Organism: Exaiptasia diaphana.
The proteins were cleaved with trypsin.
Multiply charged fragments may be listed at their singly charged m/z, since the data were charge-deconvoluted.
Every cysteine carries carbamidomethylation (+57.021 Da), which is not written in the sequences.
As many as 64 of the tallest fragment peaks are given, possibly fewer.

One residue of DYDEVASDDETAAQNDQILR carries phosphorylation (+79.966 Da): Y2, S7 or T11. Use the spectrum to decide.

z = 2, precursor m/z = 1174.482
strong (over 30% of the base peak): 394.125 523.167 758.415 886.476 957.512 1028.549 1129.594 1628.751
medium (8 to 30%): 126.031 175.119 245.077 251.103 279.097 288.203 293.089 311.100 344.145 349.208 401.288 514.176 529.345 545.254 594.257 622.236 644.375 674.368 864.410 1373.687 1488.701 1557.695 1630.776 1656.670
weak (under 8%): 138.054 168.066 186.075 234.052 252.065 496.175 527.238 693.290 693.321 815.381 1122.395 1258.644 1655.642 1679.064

The peptide is DYDEVAS(+79.97)DDETAAQNDQILR; the site is S7. Ion(s) y10+ at 1129.594, y11+ at 1258.644 and y13+ at 1488.701: match for S7, no match for T11. The site that agrees with b3+ at 394.125, b4+ at 523.167 and b5+ at 622.236 is S7 and not Y2.

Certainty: confident
Peak labels:
* 175.119 = y1+
* 245.077 = internal DE
* 251.103 = a2+
* 279.097 = b2+
* 288.203 = y2+
* 344.145 = internal DEV
* 394.125 = b3+
* 401.288 = y3+
* 523.167 = b4+
* 529.345 = y4+
* 622.236 = b5+
* 644.375 = y5+
* 758.415 = y6+
* 864.410 = y16-H3PO4++
* 886.476 = y7+
* 957.512 = y8+
* 1028.549 = y9+
* 1129.594 = y10+
* 1258.644 = y11+
* 1488.701 = y13+
* 1628.751 = y15-H3PO4+